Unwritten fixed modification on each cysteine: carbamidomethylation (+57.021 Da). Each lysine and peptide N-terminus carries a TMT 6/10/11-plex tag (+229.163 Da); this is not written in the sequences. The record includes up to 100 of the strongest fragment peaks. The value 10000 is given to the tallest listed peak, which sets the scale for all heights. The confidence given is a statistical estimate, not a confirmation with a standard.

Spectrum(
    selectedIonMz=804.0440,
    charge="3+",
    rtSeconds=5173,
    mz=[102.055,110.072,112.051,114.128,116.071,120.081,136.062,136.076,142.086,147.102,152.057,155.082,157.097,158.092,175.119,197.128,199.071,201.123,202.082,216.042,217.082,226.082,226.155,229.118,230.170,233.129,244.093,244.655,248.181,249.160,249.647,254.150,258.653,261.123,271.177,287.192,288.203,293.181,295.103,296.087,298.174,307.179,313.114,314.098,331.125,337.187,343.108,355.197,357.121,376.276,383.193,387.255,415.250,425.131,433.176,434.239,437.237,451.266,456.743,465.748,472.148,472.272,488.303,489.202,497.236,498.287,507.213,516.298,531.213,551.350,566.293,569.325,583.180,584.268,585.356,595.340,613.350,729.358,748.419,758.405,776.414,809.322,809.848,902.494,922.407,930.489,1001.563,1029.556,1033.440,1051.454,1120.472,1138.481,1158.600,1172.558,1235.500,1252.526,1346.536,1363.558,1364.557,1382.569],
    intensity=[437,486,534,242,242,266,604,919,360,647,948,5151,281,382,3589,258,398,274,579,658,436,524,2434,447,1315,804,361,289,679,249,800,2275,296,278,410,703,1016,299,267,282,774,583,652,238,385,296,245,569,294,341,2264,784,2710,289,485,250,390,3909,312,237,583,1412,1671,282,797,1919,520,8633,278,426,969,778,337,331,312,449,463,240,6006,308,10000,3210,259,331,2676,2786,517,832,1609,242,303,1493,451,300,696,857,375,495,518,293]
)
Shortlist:
#1 GQTPYPGVENSEIY[Phospho]DYLR, confident
Molecular formula: C102[13C]4H158N24[15N]O37P
Monoisotopic mass: 2409.1093 Da
Mass error: +0.4 ppm
Explained intensity: 80%
Bonds covered: 16 of 17
Order not shown by the fragments: P6-G7
Ions assigned: 102.055 -> immonium E | 136.076 -> immonium Y | 155.082 -> PG internal | 157.097 -> GV internal | 158.092 -> y1-NH3 | 175.119 -> y1 | 199.071 -> SE-H2O internal | 201.123 -> VE-CO internal | 202.082 -> NS internal | 216.042 -> immonium Y(ph) | 217.082 -> SE internal | 226.082 -> EN-H2O internal | 229.118 -> VE internal | 230.170 -> cleaved tag | 233.129 -> PY-CO internal | 244.093 -> EN internal | 254.150 -> PGV internal | 261.123 -> PY internal | 271.177 -> y2-NH3 | 287.192 -> b1 | 288.203 -> y2 | 313.114 -> ENS-H2O internal | 331.125 -> ENS internal | 357.121 -> IY[Phospho] internal | 383.193 -> PGVE internal | 387.255 -> a2 | 415.250 -> b2 | 434.239 -> y3-NH3 | 451.266 -> y3 | 472.148 -> IY[Phospho]D internal | 488.303 -> a3 | 497.236 -> PGVEN internal | 498.287 -> b3-H2O | 516.298 -> b3 | 566.293 -> y4 | 584.268 -> PGVENS internal | 585.356 -> a4 | 595.340 -> b4-H2O | 613.350 -> b4 | 748.419 -> a5 | 758.405 -> b5-H2O | 776.414 -> b5 | 809.322 -> y5 | 902.494 -> a7 | 922.407 -> y6 | 930.489 -> b7 | 1001.563 -> a8 | 1029.556 -> b8 | 1033.440 -> y7-H2O | 1051.454 -> y7 | 1120.472 -> y8-H2O | 1138.481 -> y8 | 1158.600 -> b9 | 1235.500 -> y9-NH3 | 1252.526 -> y9 | 1363.558 -> y10-H2O | 1364.557 -> y10-H2O 13C

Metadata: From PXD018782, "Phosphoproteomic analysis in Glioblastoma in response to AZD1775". Organism(s): Homo sapiens. Recorded for this sample: strain: patient-derived xenograft line GBM22; material: glioblastoma xenograft tumour tissue; health: glioblastoma; method: TMT10plex labelling. Protein digestion was performed with trypsin. The peptide ions were fragmented by HCD.